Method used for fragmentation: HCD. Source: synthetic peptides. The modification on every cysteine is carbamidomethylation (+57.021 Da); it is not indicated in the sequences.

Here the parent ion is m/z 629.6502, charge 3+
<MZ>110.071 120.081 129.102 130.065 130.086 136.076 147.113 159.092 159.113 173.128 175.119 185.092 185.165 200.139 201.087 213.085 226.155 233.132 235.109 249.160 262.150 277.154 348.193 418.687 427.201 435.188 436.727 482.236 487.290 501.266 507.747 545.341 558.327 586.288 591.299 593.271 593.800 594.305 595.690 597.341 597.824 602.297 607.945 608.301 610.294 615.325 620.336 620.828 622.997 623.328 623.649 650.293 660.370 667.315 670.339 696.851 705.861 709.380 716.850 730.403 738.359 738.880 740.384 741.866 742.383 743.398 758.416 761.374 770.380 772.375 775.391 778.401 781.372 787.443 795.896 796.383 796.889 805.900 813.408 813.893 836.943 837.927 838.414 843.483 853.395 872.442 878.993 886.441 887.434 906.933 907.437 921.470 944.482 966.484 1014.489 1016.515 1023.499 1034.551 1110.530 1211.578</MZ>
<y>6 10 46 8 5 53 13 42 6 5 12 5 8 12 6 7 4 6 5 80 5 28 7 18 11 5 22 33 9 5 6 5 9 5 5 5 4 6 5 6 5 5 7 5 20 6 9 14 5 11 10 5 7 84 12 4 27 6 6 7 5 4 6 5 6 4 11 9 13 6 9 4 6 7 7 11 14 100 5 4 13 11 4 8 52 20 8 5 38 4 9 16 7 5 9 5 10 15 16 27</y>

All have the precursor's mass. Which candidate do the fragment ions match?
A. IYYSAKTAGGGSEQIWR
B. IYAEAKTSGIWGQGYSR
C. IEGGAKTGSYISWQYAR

B fits best.

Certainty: very high
Interpreted peaks: 136.076 [imm(Y)], 159.092 [imm(W)], 175.119 [y1], 200.139 [internal AK], 201.087 [internal AE], 235.109 [internal YA], 249.160 [a2], 262.150 [y2], 277.154 [b2], 348.193 [b3], 418.687 [y7-NH3^2+], 427.201 [y7^2+], 435.188 [internal YAEA], 482.236 [y4], 593.271 [y5-NH3], 610.294 [y5], 623.649 [p-H2O^3+], 650.293 [y6-NH3], 667.315 [y6], 670.339 [y12^2+], 696.851 [y13-H2O^2+], 705.861 [y13^2+], 761.374 [y14-H2O^2+], 770.380 [y14^2+], 796.889 [y15-H2O^2+], 805.900 [y15^2+], 813.408 [b15^2+], 853.395 [y7], 887.434 [y16^2+], 921.470 [b9], 966.484 [y8], 1023.499 [y9], 1034.551 [b10], 1110.530 [y10], 1211.578 [y11]